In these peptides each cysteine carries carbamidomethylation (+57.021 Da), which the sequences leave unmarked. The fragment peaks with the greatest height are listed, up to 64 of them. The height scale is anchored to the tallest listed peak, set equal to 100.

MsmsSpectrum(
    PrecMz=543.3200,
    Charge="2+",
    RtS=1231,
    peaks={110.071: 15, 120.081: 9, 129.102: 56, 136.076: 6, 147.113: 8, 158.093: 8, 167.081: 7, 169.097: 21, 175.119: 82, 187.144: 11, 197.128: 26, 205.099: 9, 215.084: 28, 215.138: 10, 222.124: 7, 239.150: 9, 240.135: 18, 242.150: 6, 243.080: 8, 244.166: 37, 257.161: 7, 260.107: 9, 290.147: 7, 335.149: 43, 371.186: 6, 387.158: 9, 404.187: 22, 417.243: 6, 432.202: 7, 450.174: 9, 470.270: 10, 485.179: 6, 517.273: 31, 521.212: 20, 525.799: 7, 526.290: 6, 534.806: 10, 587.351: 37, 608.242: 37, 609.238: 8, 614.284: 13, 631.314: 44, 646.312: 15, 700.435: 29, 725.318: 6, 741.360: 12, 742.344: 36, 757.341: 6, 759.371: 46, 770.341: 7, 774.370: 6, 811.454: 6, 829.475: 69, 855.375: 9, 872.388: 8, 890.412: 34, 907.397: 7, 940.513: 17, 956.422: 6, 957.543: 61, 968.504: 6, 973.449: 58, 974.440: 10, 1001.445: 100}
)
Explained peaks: {"y1": 175.119, "y3": 417.243, "y5": 587.351, "y6": 700.435, "y7": 829.475, "y8": 957.543, "b2": 257.161, "y1-NH3": 158.093, "y8-NH3": 940.513, "y8-H2O 2+": 470.270, "b2-H2O": 239.150, "b2-NH3": 240.135, "p-NH3 2+": 534.806}
Best match: KQEIGILER
Estimated confidence: 99%
Alternative assignments: none found
Molecular formula: C47H84N14O15 | Precursor error: +1.3 ppm | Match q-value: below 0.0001 | Measured neutral mass: 1084.625 Da

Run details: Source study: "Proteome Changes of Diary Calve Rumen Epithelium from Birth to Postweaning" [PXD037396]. The material is from Bos taurus. Experimental condition: strain: Holstein; material: rumen epithelium. The digest was prepared with trypsin. The fragmentation method was HCD, and the measurements were made on Q Exactive HF.